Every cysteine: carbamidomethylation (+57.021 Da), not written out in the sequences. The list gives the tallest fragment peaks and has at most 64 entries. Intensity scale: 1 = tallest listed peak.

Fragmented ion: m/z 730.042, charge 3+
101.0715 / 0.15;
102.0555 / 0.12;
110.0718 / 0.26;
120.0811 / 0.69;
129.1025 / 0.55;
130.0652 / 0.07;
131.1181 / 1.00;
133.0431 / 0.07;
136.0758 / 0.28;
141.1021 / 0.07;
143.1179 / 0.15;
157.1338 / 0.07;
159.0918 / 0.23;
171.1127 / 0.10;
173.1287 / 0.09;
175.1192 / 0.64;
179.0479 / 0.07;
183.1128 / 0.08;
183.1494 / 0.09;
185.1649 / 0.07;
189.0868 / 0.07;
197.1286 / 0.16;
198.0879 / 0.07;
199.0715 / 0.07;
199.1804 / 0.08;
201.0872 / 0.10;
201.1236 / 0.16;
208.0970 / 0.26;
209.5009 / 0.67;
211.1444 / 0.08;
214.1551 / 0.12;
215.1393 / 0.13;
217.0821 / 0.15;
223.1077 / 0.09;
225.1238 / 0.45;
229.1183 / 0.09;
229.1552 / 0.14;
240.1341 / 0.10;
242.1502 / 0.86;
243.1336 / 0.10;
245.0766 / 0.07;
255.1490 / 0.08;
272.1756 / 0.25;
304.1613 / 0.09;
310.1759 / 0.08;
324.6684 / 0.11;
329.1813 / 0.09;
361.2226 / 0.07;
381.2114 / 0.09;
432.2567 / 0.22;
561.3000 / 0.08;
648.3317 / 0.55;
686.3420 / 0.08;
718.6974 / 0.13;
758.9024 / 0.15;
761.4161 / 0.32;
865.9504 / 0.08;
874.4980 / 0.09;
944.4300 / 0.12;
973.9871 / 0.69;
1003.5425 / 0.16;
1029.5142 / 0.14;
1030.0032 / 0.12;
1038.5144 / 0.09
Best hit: LQSEVDRLEDELLSEKER (confident)
Molecular formula: C91H154N26O36 | Calculated monoisotopic mass: 2187.1019 Da | Share of listed intensity explained: 40% | Cleavages seen: 12 of 17 | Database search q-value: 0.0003 | Observed mass: 2187.104 Da | Order not shown by the fragments: L1-Q2, V5-D6, R7-D10
Ions assigned: 101.0715 [imm. Q] | 102.0555 [imm. E] | 175.1192 [y1] | 214.1551 [a2] | 225.1238 [b2-NH3] | 242.1502 [b2] | 304.1613 [y2] | 324.6684 [y5++] | 329.1813 [b3] | 381.2114 [y6++] | 432.2567 [y3] | 561.3000 [y4] | 648.3317 [y5] | 758.9024 [y12++] | 761.4161 [y6] | 865.9504 [y14++] | 874.4980 [y7] | 973.9871 [y16++] | 1003.5425 [y8]

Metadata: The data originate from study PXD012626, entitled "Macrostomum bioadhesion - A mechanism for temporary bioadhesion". The biological source of the sample is Macrostomum lignano. Sample details: strain: DV1. The proteins had been digested by trypsin. Note that the data were acquired on Q Exactive with HCD fragmentation.